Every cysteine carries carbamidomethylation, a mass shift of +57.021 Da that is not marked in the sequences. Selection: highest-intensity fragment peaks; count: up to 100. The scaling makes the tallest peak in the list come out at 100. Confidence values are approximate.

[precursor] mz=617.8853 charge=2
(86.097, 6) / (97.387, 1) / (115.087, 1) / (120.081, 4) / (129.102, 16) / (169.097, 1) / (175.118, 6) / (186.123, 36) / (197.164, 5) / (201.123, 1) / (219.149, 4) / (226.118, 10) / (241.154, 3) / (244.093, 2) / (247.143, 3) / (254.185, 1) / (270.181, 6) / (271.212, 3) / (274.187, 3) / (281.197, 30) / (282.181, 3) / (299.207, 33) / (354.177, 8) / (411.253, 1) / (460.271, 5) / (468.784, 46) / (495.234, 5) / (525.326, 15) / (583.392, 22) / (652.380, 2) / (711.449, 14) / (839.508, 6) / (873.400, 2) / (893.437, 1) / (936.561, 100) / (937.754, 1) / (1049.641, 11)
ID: GKLPQQPVIVR (prob. 0.99)
Precursor mass error: +0.2 ppm
Bond coverage: 7 of 10
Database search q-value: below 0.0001
Organism: Nezara viridula
Residues whose order the peaks leave open: G1-K2, P7-I9
Fragment matches: 86.097 (L/I immonium) | 169.097 (b2-17) | 175.118 (y1) | 186.123 (b2) | 226.118 (internal PQ) | 271.212 (a3) | 274.187 (y2) | 281.197 (b3-18) | 282.181 (b3-17) | 299.207 (b3) | 354.177 (internal PQQ) | 460.271 (y8-17(2+)) | 468.784 (y8(2+)) | 525.326 (y9(2+)) | 583.392 (y5) | 652.380 (b6) | 711.449 (y6) | 839.508 (y7) | 936.561 (y8) | 1049.641 (y9)

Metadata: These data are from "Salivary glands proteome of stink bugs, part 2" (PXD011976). The sample originates from Nezara viridula. The protein sample was treated with trypsin for digestion. Data acquired on Q Exactive Plus.